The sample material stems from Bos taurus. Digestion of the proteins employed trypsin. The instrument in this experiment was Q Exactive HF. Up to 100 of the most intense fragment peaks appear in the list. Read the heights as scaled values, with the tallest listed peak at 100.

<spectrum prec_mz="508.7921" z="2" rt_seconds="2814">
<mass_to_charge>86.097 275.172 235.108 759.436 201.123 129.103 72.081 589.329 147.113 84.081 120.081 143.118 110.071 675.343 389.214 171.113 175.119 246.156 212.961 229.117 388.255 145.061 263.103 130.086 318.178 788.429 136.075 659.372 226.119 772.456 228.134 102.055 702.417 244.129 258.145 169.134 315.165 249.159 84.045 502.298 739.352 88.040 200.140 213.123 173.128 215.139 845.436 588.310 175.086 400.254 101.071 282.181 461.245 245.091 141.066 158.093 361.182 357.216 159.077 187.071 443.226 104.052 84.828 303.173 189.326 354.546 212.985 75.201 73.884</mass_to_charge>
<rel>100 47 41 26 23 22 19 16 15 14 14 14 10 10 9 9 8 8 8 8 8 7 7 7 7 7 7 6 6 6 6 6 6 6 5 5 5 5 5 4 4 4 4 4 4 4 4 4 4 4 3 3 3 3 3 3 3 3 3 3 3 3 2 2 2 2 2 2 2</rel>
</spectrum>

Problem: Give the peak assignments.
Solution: 147.113: y1 +K, 318.178: y3 +GN, 389.214: y4 +A, 502.298: y5 +L, 589.329: y6 +S, 702.417: y7 +L, 759.436: y8 +G, 145.061: b2 +SG, 258.145: b3 +L, 315.165: b4 +G, 129.103: y1-H2O, 130.086: y1-NH3, 244.129: y2-NH3, 228.134: int(GLG), 84.081: immonium K-NH3, 86.097: immonium L/I

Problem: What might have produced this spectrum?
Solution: SGLGLSLAGNK, high, 99%

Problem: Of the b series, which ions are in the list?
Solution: b2, b3 and b4.

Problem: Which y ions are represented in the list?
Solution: y1, y3, y4, y5, y6, y7 and y8.

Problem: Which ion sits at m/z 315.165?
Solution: Ion: b4. m/z: 315.165. Corresponds to the first 4 residues (SGLG), charge 1+.